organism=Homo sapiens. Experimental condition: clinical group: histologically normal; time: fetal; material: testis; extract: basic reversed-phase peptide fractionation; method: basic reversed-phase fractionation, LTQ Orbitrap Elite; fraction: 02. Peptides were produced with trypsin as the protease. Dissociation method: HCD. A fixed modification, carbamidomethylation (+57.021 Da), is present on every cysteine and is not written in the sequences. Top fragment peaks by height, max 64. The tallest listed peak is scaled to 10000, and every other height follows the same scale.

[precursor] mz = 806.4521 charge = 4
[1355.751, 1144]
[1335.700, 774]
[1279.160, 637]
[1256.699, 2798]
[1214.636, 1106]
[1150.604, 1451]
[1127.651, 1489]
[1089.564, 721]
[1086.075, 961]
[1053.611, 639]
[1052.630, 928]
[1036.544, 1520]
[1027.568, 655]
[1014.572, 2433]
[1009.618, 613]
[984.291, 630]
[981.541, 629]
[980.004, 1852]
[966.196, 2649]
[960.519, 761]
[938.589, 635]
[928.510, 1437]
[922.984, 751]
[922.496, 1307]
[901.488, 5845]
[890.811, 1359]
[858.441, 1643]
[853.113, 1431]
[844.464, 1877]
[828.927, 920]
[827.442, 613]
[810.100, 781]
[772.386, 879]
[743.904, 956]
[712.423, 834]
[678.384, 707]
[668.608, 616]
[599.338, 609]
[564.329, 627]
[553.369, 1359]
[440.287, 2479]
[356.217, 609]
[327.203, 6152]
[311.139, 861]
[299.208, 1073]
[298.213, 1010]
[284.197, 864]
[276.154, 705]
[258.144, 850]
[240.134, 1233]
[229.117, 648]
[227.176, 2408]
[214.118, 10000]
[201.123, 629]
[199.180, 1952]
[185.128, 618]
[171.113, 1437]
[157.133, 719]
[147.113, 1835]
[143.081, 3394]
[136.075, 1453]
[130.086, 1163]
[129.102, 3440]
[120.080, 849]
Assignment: [+43.0058]-VALLLLEKEVLDKNDMVELLGPRPFAEK - confident
PTMs: carbamylation on the N-terminus | Chemical formula: C146H244N36O43S | Calculated mass: 3221.7734 Da | Share of listed intensity explained: 87% | Backbone bonds with an ion: 22 of 27 | Protein match: Mitochondrial inner membrane m-AAA protease component AFG3L2 (AFG3L2, Q9Y4W6) | Taxon: Homo sapiens | Precursor neutral mass: 3221.779 Da
Peak annotations: b2 (214.118), b3 (327.203), y8 (901.488), y1-H2O (129.102), b1 (143.081), y11 (1256.699), y25+++ (966.196), b4 (440.287), y9 (1014.572), internal LL (227.176), internal LL-CO (199.180), y7 (844.464), y17++ (980.004), y1 (147.113), y15++ (858.441), y18++ (1036.544), y10 (1127.651), y20++ (1150.604), internal LG (171.113), y24+++ (928.510), y22+++ (853.113), b5 (553.369), y23+++ (890.811), y16++ (922.496), y1-NH3 (130.086), y12 (1355.751), y21++ (1214.636), a3 (299.208), internal ALL (298.213), y19++ (1086.075), y13++ (743.904), b9 (1052.630), internal LLG (284.197), y2-H2O (258.144), immonium F (120.080), y21+++ (810.100), y23++ (1335.700), internal AL-CO (157.133), y12++ (678.384), y2 (276.154), y27+++ (1027.568), internal EV (229.117), y22++ (1279.160), internal EV-CO (201.123), y10++ (564.329), internal AL (185.128), y7-NH3 (827.442), internal LLE (356.217)